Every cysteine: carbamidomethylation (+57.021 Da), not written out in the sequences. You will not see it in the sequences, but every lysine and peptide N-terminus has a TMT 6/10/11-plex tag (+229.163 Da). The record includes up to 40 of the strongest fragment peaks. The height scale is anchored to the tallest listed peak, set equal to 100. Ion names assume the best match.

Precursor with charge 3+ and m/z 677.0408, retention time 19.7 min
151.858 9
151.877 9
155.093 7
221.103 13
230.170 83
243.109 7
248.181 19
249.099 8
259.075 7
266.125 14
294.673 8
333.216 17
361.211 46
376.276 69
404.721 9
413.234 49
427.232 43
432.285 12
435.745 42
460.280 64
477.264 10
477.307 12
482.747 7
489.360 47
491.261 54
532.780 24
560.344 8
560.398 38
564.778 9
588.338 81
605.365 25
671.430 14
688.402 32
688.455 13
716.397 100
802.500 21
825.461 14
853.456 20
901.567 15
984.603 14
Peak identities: y1 = 376.276, y2 = 489.360, y3 = 560.398, y4 = 688.455, y5 = 802.500, y6 = 901.567, b1 = 361.211, b2 = 460.280, b3 = 588.338, b4 = 716.397, b5 = 853.456, b5^2 = 427.232, b6^2 = 491.261, b7^2 = 564.778, y4-17 = 671.430, y7-64 = 984.603, b6-17^2 = 482.747, a1 = 333.216, a2 = 432.285, a3 = 560.344, a4 = 688.402, a5 = 825.461, internal-NQ = 243.109, internal-QH = 266.125, whole tag = 230.170
Peptide call: MVQQHQM[Oxidation]VNQALK (prob. 99%)
Modified residues: oxidation on M7 | Monoisotopic mass: 2028.1014 Da | Explained intensity: 77% | Protein: BolA family member 3 (Bola3, A0ABK0LLV6) | Precursor neutral mass: 2028.101 Da | Residues the ladder does not order: none

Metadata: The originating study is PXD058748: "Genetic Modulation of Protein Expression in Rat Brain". The material is from Rattus norvegicus. Sample conditions: material: whole brain. Protease for the digest: trypsin. MS instrument: Orbitrap Fusion | fragmentation: HCD.